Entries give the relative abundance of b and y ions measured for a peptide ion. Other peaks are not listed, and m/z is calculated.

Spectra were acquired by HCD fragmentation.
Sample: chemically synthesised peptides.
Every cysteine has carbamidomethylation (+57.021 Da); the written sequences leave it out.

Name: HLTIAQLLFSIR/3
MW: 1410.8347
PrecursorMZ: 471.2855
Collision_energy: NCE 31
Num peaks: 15
175.119 11 y1
251.150 12 b2
268.663 11 b5^2
288.203 3 y2
318.197 2 y5^2
332.692 8 b6^2
352.198 2 b3
375.235 22 y3
465.282 21 b4
522.303 100 y4
536.319 27 b5
635.388 53 y5
664.378 49 b6
748.472 24 y6
777.462 24 b7

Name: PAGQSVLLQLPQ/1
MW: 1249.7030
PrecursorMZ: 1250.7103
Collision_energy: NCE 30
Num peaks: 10
226.119 10 b3
244.129 35 y2
354.177 100 b4
441.209 21 b5
540.278 38 b6
598.356 7 y5
653.362 74 b7
766.446 53 b8
894.504 93 b9
1007.588 48 b10

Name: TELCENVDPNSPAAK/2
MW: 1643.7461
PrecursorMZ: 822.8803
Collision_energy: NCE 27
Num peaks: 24
147.113 5 y1
218.150 5 y2
231.098 46 b2
289.187 2 y3
344.182 22 b3
386.240 38 y4
473.272 10 y5
504.212 12 b4
587.315 3 y6
633.255 9 b5
651.293 17 y12^2
684.367 100 y7
707.835 25 y13^2
747.298 9 b6
772.357 1 y14^2
799.394 85 y8
846.366 20 b7
898.463 25 y9
961.393 14 b8
1012.506 36 y10
1141.548 33 y11
1259.521 4 b11
1301.579 22 y12
1414.663 7 y13